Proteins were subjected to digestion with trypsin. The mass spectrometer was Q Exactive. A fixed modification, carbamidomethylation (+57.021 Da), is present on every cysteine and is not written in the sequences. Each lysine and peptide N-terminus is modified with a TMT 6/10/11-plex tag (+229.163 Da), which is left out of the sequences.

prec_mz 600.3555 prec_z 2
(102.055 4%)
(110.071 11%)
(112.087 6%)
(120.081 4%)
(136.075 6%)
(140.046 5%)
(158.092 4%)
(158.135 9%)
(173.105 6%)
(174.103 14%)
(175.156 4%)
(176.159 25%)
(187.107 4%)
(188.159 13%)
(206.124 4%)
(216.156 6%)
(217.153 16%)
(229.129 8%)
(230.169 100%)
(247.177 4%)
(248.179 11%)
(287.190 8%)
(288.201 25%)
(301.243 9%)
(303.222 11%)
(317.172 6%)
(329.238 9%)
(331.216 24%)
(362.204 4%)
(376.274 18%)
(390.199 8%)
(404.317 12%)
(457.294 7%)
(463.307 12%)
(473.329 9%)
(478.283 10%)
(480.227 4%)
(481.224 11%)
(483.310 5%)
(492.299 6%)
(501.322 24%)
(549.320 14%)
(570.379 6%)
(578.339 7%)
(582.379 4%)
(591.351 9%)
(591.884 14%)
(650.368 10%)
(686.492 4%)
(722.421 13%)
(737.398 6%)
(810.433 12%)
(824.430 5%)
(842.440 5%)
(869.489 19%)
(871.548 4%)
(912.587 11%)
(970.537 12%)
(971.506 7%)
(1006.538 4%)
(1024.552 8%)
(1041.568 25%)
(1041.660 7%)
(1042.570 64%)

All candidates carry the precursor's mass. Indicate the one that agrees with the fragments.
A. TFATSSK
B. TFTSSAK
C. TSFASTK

Option: A; peptide: TFATSSK. Ion matches (b and y): 10 for A, 6 for B and 4 for C.

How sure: very high, 98%
Peak labels: immonium F 120.081, tag ion 230.169, a1 303.222, b1 331.216, y1 376.274, y2 463.307, b2 478.283, b3 549.320, p-H2O(2+) 591.351, b4 650.368, y5 722.421, b5 737.398, b6 824.430, y6 869.489